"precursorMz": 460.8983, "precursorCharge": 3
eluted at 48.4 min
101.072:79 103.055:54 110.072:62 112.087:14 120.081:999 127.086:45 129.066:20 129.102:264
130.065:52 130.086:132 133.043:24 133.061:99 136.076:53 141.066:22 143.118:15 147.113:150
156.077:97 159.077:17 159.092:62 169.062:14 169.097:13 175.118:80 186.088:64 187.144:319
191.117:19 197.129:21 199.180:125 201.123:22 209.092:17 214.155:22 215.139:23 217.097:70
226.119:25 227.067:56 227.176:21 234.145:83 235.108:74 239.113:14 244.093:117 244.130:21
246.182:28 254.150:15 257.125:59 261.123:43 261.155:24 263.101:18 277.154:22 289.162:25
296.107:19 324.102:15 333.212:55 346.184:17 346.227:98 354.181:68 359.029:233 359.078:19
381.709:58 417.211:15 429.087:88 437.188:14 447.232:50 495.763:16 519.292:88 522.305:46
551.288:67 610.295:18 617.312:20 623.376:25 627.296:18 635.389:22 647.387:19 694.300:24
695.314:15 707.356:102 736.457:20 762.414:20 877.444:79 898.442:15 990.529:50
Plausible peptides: {"FDQLDDKWSVK": "confident, 99%"}
PTMs: none; Precursor mass error: +0.7 ppm; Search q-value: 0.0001; From protein: Chitin-binding type-2 domain-containing protein (DPMN_064731, A0A9D4CE42); Position in protein: 1585-1595; Protein's organism: Dreissena polymorpha; Observed mass: 1379.673 Da; Stretches of unproven order: none
Fragment matches:
- Imm-Q, 101.072
- Imm-F, 120.081
- y1-H2O, 129.102
- y1-NH3, 130.086
- y1, 147.113
- Imm-W, 159.092
- a2, 235.108
- y2, 246.182
- b2, 263.101
- y3, 333.212
- y6(2+), 381.709
- y8(2+), 495.763
- y4, 519.292
- y9-NH3(2+), 551.288
- y10(2+), 617.312
- y5, 647.387
- y6, 762.414
- y7, 877.444
- y8, 990.529

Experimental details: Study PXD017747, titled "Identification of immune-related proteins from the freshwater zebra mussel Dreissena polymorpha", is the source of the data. The specimen is from Dreissena polymorpha. Protein cleavage by trypsin. Acquired on Q Exactive HF.